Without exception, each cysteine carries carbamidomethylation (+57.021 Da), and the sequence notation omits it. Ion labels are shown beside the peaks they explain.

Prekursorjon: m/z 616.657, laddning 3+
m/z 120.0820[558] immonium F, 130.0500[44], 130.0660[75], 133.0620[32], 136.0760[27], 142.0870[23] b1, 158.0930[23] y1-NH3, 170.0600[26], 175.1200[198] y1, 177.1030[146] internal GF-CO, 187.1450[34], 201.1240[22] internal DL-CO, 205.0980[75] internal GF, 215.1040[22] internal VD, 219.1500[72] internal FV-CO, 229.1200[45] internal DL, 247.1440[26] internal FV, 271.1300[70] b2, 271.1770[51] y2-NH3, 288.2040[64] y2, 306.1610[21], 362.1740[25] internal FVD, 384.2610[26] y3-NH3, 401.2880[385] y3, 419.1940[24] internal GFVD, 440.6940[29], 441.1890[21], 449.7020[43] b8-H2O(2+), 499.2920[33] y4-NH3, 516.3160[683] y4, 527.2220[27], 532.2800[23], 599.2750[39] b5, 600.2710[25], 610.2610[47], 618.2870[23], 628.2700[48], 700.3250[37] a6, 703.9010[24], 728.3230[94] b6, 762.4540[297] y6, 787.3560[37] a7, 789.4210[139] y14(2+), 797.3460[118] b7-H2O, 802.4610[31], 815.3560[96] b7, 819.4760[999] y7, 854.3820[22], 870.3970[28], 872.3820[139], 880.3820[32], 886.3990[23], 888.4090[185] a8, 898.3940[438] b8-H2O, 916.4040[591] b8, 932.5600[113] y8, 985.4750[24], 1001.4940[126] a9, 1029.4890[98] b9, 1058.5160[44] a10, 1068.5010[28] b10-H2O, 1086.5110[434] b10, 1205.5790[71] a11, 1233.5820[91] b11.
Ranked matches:
- (+27.99)-LEGDRESTLGFVDLLR (confidence 90%)
Chemical formula: C80H130N22O28
Theoretical neutral mass: 1846.9425 Da
Explained intensity: 89%
Source protein: Ribulose bisphosphate carboxylase large chain (rbcL, O03042)
Residues: 335-350
Protein's organism: Arabidopsis thaliana
Neutral mass: 1846.949 Da
Residues the ladder does not order: G3-R5

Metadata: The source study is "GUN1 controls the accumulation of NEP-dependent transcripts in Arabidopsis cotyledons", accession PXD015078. The material is from Arabidopsis thaliana. Conditions of this sample: strain: Col-0; genotype: wild type; material: seedlings (cotyledons); treatment: none (no lincomycin); time: 6 days after sowing; extract: soluble protein fraction. Proteins were subjected to digestion with trypsin. Spectrometer: Q Exactive.